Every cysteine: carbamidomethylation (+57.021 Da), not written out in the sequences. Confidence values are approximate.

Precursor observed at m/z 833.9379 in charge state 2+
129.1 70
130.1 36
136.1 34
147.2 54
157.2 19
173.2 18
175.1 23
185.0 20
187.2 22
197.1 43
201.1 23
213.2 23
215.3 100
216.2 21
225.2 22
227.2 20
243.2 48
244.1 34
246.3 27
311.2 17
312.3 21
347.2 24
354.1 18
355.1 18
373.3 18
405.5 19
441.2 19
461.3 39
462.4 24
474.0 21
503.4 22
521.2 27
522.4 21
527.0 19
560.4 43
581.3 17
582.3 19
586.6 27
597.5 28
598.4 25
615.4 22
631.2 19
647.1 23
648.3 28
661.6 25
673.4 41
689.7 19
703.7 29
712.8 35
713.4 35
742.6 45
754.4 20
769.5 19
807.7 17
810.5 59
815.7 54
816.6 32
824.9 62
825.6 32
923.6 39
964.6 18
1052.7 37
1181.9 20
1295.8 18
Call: EIENEELHLVNTVK (prob. 0.99)
Molecular formula: C72H119N19O26
Matched intensity: 43%
Protein: Metalloprotease PmbA homolog (pmbA, P57191)
Observed mass: 1665.861 Da
Explained peaks: 129.1 y1-H2O; 147.2 y1; 215.3 a2; 225.2 b2-H2O; 243.2 b2; 246.3 y2; 347.2 y3; 461.3 y4; 527.0 y9++; 560.4 y5; 615.4 b5; 648.3 y11++; 673.4 y6; 712.8 y12++; 769.5 y13++; 810.5 y7; 824.9 p-H2O++; 923.6 y8; 1052.7 y9; 1295.8 y11

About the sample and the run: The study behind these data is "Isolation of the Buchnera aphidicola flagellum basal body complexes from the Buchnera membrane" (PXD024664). Species sampled: Buchnera aphidicola str. APS (Acyrthosiphon pisum). Tests a procedure to isolate flagellum basal body complexes from the membrane of the aphid endosymbiont Buchnera aphidicola. Samples were taken at five successive purification steps (lysate, pH 10, first spin, third spin, final pellet) and analysed by proteomics to follow the enrichment of flagellum-related proteins. Experimental condition: strain: APS (symbiont of Acyrthosiphon pisum); material: Buchnera cells isolated from pea aphids; host: Acyrthosiphon pisum line LSR1, 4th instar. Protein digestion was performed with trypsin. Instrument used: Orbitrap Fusion. Fragment m/z values are accurate only to about 0.5.